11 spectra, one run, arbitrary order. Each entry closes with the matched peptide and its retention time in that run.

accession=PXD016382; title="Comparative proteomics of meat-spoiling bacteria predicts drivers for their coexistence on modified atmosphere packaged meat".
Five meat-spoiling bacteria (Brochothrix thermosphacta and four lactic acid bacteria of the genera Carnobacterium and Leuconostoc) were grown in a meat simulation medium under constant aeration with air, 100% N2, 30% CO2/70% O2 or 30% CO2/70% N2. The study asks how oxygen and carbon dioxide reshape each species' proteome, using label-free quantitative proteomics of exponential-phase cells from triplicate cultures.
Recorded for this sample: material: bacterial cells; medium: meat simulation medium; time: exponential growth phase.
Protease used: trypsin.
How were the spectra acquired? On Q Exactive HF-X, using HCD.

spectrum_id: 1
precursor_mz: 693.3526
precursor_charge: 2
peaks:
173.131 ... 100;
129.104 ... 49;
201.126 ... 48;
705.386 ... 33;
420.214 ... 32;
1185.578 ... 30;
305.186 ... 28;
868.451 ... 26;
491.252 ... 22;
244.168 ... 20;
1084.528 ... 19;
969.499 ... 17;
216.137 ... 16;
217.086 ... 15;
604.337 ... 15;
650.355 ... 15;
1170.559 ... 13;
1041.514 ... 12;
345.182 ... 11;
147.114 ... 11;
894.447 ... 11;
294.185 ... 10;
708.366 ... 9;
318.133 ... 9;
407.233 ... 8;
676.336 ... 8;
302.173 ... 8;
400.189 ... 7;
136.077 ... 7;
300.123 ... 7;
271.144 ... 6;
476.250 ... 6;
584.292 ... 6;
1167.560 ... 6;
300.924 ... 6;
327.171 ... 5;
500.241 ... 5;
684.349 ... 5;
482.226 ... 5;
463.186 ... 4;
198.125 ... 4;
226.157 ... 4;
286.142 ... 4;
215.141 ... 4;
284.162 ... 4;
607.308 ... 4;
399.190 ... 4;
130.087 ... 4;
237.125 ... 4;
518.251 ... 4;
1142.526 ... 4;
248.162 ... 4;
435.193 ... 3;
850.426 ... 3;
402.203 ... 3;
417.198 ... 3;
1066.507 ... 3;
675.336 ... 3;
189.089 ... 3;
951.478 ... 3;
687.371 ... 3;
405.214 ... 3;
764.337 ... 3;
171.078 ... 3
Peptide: SKEFWTAEYPK, near certain, 99%
Annotation: y1-H2O 129.104, y1-NH3 130.087, imm. Y 136.077, y1 147.114, b2-H2O 198.125, b2 216.137, y2-H2O 226.157, y2 244.168, b3-H2O 327.171, b3 345.182, y3 407.233, b7-NH3++ 417.198, precursor-H2O++ 684.349, y6 708.366, b7 850.426, y7 894.447, y8 1041.514, b9 1142.526, y9 1170.559
Elution time: 41.7 minutes

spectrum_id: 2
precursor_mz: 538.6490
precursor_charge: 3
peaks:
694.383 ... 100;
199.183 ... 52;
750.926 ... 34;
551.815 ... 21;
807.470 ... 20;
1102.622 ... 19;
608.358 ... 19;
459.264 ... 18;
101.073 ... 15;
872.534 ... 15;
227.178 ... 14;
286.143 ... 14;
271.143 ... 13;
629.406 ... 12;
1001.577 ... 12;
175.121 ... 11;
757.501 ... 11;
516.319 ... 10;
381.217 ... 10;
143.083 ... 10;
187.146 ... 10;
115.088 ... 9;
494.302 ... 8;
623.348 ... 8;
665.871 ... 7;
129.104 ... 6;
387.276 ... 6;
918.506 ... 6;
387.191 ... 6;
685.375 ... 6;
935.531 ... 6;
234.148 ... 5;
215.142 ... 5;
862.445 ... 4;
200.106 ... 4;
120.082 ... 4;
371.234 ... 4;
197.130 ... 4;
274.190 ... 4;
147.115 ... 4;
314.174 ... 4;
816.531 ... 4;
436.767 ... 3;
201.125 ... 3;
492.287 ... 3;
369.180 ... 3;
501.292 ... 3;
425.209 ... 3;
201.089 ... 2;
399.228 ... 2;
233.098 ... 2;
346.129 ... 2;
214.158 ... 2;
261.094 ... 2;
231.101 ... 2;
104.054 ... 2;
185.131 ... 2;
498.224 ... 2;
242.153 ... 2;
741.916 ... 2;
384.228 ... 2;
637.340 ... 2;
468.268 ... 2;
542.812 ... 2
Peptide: ILGDITEDKLEIVR, near certain, 99%
Annotation: y1 175.121, int(IT-CO) 187.146, int(IT-H2O) 197.130, a2 199.183, int(IT) 215.142, b2 227.178, int(TE) 231.101, y2 274.190, int(LGD) 286.143, int(TED) 346.129, a4 371.234, b4-H2O 381.217, int(GDIT) 387.191, y3 387.276, b4 399.228, y7++ 436.767, y8-H2O++ 492.287, b5-H2O 494.302, y8++ 501.292, y4 516.319, y9-H2O++ 542.812, y9++ 551.815, y10++ 608.358, y5 629.406, y11++ 665.871, y12-H2O++ 685.375, y12++ 694.383, y13-H2O++ 741.916, y13++ 750.926, y6 757.501, y7 872.534, y8 1001.577, y9 1102.622
Likely also present: AAQLAEIFSK/2 at m/z 539.31, with b2 143.083, y1 147.115, y2 234.148, b3 271.143, b4 384.228, y5 623.348, y7 807.470, y8 935.531
Elution time: 50.7 minutes

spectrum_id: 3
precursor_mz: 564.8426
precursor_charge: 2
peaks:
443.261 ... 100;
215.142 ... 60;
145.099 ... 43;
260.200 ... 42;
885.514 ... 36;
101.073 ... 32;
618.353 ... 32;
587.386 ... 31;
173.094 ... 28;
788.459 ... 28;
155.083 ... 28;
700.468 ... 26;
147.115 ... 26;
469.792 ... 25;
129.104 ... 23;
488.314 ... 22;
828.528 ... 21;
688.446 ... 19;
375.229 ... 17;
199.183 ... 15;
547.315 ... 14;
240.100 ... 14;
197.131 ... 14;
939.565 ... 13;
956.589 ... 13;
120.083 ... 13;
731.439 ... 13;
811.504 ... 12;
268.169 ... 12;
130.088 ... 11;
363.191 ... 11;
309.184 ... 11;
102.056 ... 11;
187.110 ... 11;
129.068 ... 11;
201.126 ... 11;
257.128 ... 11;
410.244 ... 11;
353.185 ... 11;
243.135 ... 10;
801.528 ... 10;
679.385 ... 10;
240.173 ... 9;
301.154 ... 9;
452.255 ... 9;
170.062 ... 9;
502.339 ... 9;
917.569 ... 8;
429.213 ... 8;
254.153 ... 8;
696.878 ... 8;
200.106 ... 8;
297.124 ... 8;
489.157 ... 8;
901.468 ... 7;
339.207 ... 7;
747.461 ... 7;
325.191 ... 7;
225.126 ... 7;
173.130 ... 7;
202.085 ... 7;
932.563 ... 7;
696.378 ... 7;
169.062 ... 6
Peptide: TAQQIVLDLK, near certain, 99%
Annotation: imm. Q 101.073, y1-H2O 129.104, y1-NH3 130.088, a2 145.099, y1 147.115, b2-H2O 155.083, b2 173.094, y2 260.200, b3 301.154, y3 375.229, b4 429.213, y8-H2O++ 469.792, y4 488.314, y5 587.386, y6 700.468, y7-NH3 811.504, y7 828.528, y8-NH3 939.565, y8 956.589
Likely also present: ELPGIAAISEK/2 at m/z 564.33, with b2 243.135, y3 363.191, y5 547.315, y6 618.353, y7 731.439, y8 788.459, y9 885.514
Elution time: 48.3 minutes

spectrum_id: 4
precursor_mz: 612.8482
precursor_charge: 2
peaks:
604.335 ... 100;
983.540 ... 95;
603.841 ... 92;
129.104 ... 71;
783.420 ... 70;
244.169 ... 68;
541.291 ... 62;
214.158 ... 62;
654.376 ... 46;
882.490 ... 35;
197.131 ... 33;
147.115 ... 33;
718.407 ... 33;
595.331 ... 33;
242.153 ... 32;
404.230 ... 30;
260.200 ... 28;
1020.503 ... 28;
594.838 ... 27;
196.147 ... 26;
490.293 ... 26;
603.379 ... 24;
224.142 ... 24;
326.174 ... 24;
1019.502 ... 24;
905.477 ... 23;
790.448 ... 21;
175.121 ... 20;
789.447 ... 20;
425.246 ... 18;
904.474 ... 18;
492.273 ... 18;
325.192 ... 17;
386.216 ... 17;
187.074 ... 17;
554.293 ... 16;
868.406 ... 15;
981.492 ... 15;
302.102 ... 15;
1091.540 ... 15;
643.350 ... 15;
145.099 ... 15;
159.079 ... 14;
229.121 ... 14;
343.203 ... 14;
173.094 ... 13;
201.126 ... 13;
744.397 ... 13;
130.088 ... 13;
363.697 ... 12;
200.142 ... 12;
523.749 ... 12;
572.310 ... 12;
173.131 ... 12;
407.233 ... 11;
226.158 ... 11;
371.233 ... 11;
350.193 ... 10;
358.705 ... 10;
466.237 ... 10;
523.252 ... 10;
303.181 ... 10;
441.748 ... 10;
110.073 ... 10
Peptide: QLTVEIHTQR, near certain, 99%
Annotation: imm. H 110.073, int(TV-CO) 173.131, y1 175.121, int(TV) 201.126, a2 214.158, b2-H2O 224.142, int(VE) 229.121, b2 242.153, y2 303.181, b3-H2O 325.192, b3-NH3 326.174, b3 343.203, y3-H2O 386.216, y3 404.230, b4-NH3 425.246, y7++ 441.748, y8++ 492.273, y4 541.291, b5-NH3 554.293, precursor-H2O++ 603.841, precursor-NH3++ 604.335, y5 654.376, y6 783.420, y7 882.490, b8-NH3 905.477, y8 983.540
Likely also present: KAKEDATADDADLTELK/3 at m/z 611.98, with y1 147.115, b2 200.142, y2 260.200, y4 490.293, b5 572.310, y5 603.379, b6 643.350, y6 718.407, b7 744.397, y7 789.447, y8 904.474, y9 1019.502
Elution time: 35.3 minutes

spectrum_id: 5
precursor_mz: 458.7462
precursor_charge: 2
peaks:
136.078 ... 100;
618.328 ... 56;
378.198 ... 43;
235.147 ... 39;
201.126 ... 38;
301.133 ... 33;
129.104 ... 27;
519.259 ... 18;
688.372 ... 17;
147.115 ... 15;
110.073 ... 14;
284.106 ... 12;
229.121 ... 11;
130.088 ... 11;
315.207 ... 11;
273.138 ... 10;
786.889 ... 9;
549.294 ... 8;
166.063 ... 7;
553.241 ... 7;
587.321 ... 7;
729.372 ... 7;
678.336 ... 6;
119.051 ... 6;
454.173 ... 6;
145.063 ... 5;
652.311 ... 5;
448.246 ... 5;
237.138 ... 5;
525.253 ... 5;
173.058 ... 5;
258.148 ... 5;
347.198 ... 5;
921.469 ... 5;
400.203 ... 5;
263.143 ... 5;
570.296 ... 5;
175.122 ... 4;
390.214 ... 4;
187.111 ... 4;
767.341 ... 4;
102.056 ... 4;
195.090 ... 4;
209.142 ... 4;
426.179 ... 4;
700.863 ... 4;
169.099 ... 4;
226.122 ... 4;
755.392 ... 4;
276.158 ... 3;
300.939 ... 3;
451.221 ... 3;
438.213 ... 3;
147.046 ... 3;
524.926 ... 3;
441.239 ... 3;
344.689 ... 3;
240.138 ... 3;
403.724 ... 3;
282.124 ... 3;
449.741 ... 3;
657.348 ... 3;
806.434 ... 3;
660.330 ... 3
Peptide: DLTQGSPAK, very likely, 95%
Annotation: y1-H2O 129.104, y1-NH3 130.088, y1 147.115, a2 201.126, b2 229.121, y3 315.207, y7++ 344.689, precursor-H2O++ 449.741, y6-NH3 570.296, y6 587.321, y7 688.372
Likely also present: YVDGSGHVVDKETTAEK/4 at m/z 459.48, with b2 263.143, y2 276.158, y3 347.198, y4 448.246, y5 549.294, y6 678.336, y7 806.434, y8 921.469
Elution time: 25.9 minutes

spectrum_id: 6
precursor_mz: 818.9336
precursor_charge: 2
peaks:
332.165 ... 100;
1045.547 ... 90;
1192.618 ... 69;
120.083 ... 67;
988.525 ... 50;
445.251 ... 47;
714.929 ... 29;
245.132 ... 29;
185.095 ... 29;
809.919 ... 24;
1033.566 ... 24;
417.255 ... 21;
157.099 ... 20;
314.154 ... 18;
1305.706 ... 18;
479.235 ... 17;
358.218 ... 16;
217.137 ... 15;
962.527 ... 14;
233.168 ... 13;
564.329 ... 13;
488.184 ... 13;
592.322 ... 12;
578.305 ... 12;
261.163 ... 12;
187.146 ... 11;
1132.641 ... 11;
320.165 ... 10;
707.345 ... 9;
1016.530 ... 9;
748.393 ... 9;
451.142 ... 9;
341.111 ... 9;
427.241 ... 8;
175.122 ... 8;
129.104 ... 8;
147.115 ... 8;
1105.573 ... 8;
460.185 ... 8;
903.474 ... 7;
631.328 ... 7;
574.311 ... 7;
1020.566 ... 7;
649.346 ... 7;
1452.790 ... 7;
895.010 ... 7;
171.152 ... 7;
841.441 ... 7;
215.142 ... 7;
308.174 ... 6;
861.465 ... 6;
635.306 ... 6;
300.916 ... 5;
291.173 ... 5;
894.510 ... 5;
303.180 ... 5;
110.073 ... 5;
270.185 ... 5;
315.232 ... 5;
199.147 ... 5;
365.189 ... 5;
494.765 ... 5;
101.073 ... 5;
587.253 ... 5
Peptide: SPFLFGPALEVNSMK, near certain, 99%
Annotation: imm. F 120.083, y1-H2O 129.104, y1 147.115, a2 157.099, b2 185.095, int(PF-CO) 217.137, int(FL-CO) 233.168, int(PF) 245.132, int(FL) 261.163, b3-H2O 314.154, b3 332.165, int(PFL) 358.218, y3 365.189, a4 417.255, b4-H2O 427.241, b4 445.251, y4 479.235, y9++ 494.765, a5 564.329, b5-H2O 574.311, y5 578.305, b5 592.322, b6-H2O 631.328, b6 649.346, y6 707.345, y9 988.525, y10 1045.547, y11 1192.618, y12 1305.706
Elution time: 60.1 minutes

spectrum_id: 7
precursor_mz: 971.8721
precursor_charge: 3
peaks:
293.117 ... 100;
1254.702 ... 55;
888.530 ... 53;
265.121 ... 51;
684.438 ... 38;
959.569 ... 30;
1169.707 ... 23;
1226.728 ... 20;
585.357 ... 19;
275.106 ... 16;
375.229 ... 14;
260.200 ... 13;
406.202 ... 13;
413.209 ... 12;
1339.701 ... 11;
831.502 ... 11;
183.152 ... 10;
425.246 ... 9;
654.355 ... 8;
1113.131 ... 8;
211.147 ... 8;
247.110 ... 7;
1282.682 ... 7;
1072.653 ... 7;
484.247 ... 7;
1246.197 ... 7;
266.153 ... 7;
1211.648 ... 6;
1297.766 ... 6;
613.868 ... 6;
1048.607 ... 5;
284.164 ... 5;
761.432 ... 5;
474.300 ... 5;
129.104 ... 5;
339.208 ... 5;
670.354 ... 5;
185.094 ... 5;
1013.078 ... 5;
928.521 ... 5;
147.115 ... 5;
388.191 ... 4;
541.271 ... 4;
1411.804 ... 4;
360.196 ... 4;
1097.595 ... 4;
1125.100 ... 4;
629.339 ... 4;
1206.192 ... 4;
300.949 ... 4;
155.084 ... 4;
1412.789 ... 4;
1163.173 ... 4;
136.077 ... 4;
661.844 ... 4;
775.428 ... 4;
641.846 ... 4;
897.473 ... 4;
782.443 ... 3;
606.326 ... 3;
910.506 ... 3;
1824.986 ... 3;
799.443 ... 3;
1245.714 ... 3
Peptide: EYIPSVEAGLKDSLNAGPLAGFPLVDLK, near certain, 99%
Annotation: y1-H2O 129.104, imm. Y 136.077, y1 147.115, int(GP) 155.084, int(IP-CO) 183.152, int(PS) 185.094, int(IP) 211.147, y2 260.200, a2 265.121, int(PSV-H2O) 266.153, b2-H2O 275.106, int(PSV) 284.164, b2 293.117, int(AGPL) 339.208, y3 375.229, b3-H2O 388.191, b3 406.202, int(PSVE) 413.209, int(PLVD) 425.246, y4 474.300, int(PSVEA) 484.247, int(PSVEAG) 541.271, y11++ 585.357, y12++ 613.868, y6 684.438, y7 831.502, y8 888.530, y9 959.569, y20++ 1013.078, y21++ 1048.607, y10 1072.653, y22++ 1113.131, y11 1169.707, b24-H2O++ 1211.648, y12 1226.728, y25-NH3++ 1246.197, y25++ 1254.702, y13 1297.766, y14 1411.804
Elution time: 64.7 minutes

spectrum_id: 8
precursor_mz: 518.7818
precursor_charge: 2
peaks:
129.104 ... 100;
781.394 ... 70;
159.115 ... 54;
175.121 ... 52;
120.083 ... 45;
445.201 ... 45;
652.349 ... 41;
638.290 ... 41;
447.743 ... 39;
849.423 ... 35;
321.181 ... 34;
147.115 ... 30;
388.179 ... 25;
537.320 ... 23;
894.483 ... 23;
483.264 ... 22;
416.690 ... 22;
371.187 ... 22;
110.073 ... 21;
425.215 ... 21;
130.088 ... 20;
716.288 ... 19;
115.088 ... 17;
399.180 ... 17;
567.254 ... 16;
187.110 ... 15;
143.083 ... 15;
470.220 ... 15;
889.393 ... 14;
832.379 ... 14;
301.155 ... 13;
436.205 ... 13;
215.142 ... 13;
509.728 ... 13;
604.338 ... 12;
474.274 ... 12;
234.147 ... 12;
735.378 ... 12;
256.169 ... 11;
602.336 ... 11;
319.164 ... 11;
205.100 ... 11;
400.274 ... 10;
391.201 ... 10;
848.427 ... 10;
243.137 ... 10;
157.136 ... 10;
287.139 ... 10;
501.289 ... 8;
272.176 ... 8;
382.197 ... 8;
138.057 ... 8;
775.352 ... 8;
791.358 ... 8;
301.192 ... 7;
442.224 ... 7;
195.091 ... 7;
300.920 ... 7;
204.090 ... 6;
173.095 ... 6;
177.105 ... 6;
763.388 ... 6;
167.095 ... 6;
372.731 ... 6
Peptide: AAIEDAYKR, near certain, 99%
Annotation: a2 115.088, b2 143.083, y1 175.121, b3 256.169, y6-H2O++ 382.197, y6++ 391.201, y7++ 447.743, y8++ 483.264, y4 537.320, y5 652.349, y6-H2O 763.388, y6 781.394, y7 894.483
Elution time: 28.4 minutes

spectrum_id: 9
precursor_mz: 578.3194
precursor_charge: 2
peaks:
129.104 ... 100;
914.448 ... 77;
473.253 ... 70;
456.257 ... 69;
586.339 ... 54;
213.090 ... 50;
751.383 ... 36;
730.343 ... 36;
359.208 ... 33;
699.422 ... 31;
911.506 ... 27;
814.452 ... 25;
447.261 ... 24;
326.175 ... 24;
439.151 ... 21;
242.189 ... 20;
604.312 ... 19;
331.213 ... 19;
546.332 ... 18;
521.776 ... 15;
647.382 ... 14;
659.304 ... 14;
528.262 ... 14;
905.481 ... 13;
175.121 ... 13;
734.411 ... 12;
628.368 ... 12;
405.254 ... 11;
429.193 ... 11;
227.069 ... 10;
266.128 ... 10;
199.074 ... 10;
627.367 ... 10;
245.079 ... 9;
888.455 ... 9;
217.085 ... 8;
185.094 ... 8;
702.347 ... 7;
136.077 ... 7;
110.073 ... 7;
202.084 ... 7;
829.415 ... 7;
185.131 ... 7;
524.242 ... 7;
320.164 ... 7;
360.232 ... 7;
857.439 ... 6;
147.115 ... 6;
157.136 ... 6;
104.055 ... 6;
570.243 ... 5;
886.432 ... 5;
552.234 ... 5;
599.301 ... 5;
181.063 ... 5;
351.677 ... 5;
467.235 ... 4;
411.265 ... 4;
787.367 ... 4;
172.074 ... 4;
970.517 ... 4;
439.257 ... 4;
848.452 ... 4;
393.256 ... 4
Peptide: LKYFGTDGVR, near certain, 99%
Annotation: imm. Y 136.077, y1 175.121, b2 242.189, y3 331.213, b3 405.254, y9++ 521.776, y6 604.312, y7 751.383, y8 914.448
Elution time: 38.1 minutes

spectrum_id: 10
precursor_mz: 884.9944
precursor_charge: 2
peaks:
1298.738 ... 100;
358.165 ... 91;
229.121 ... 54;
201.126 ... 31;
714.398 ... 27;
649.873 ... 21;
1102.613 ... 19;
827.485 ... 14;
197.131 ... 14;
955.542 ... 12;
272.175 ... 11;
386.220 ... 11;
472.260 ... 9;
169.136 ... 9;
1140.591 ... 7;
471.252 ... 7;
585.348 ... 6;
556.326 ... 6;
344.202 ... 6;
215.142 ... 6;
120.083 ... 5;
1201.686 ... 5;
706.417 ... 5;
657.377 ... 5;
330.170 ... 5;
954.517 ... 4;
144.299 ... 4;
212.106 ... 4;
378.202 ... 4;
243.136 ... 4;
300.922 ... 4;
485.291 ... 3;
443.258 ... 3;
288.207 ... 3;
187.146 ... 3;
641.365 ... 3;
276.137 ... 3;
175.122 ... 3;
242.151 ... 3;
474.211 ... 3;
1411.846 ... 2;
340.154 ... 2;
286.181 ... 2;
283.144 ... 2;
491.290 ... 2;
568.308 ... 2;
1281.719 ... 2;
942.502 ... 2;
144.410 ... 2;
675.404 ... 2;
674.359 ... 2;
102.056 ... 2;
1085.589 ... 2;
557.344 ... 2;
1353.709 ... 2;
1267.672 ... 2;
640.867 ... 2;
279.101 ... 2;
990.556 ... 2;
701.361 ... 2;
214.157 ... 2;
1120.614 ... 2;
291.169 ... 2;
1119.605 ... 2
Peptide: DLEIPVFQLGTAVNPR, near certain, 99%
Annotation: imm. E 102.056, imm. F 120.083, int(PV-CO) 169.136, y1 175.122, int(PV) 197.131, a2 201.126, int(NP) 212.106, int(LE-CO) 215.142, b2 229.121, int(LE) 243.136, y2 272.175, int(FQ) 276.137, a3 330.170, b3-H2O 340.154, int(PVF) 344.202, b3 358.165, y3 386.220, a4 443.258, b4 471.252, int(PVFQ) 472.260, y4 485.291, y5 556.326, b5 568.308, int(PVFQL) 585.348, y12-H2O++ 640.867, y12-NH3++ 641.365, y12++ 649.873, y6 657.377, y13++ 706.417, y7 714.398, y8 827.485, b8 942.502, y9 955.542, y10-NH3 1085.589, y10 1102.613, y11 1201.686, b12-NH3 1267.672, y12-NH3 1281.719, y12 1298.738
Likely also present: QLTIQGSFINPNAFEDSLALLSSGK/3 at m/z 884.14, with b2 242.151, y3 291.169, y4 378.202, y5 491.290, y10 990.556, y11 1119.605
Elution time: 62.9 minutes

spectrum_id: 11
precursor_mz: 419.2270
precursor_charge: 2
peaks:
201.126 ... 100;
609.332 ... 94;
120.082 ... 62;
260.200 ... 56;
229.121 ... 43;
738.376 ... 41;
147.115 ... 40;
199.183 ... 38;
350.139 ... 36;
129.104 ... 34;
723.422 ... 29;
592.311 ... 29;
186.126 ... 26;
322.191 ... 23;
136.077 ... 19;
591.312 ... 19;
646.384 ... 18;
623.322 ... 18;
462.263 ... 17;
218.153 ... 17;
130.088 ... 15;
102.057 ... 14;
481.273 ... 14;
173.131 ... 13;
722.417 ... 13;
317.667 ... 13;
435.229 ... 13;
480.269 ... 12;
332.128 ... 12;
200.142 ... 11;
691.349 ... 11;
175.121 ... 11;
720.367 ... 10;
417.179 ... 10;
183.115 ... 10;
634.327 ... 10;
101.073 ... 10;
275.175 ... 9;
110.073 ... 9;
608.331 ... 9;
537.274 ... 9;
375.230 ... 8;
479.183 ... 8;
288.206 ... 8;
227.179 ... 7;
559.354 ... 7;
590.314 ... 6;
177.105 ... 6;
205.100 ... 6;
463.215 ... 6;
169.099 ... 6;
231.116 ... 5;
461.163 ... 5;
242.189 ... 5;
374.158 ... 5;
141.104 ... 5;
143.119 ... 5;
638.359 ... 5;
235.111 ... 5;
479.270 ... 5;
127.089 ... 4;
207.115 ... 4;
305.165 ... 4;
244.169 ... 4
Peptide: VEFSDIK, near certain, 99%
Annotation: imm. E 102.057, imm. F 120.082, y1-H2O 129.104, y1-NH3 130.088, y1 147.115, a2 201.126, int(FS-CO) 207.115, b2 229.121, int(FS) 235.111, y2-H2O 242.189, y2 260.200, int(FSD-H2O) 332.128, int(FSD) 350.139, y3 375.230, y4 462.263, int(EFSD) 479.183, y5 609.332, y6-H2O 720.367, y6 738.376
Elution time: 38.5 minutes